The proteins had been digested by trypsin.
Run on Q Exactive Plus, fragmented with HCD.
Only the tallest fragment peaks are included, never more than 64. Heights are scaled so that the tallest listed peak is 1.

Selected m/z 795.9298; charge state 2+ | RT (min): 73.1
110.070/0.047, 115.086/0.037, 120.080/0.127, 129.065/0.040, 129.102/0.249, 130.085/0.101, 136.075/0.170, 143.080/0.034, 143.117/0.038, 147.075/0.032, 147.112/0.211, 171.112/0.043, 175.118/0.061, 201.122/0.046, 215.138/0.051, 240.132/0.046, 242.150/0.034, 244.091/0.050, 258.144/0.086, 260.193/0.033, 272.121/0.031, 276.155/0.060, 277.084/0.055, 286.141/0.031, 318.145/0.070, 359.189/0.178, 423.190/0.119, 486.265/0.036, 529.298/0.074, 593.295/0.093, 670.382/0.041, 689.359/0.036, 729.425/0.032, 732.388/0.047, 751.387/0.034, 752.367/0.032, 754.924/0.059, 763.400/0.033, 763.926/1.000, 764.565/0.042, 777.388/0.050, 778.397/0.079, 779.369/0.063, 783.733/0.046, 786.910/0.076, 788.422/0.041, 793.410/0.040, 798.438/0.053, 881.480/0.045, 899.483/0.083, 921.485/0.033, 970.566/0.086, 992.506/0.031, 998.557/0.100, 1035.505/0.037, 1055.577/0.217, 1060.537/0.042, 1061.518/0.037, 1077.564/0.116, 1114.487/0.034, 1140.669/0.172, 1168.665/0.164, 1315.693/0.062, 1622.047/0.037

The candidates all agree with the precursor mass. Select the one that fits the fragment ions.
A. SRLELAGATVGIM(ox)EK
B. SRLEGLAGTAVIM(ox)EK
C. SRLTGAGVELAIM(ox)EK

A fits best.

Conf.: very strong, 98%
Peaks accounted for: 147.112 -> y1; 276.155 -> y2; 423.190 -> y3; 593.295 -> y5; 793.410 -> y7; 992.506 -> y10; 486.265 -> b4; 670.382 -> b6; 798.438 -> b8; 899.483 -> b9; 998.557 -> b10; 1055.577 -> b11; 1168.665 -> b12; 1315.693 -> b13; 129.102 -> y1-H2O; 130.085 -> y1-NH3; 258.144 -> y2-H2O; 359.189 -> y3-CH4SO; 529.298 -> y5-CH4SO; 881.480 -> b9-H2O; 970.566 -> a10; 1140.669 -> a12; 763.926 -> precursor-CH4SO²⁺; 242.150 -> LAG internal; 318.145 -> GIM(ox) internal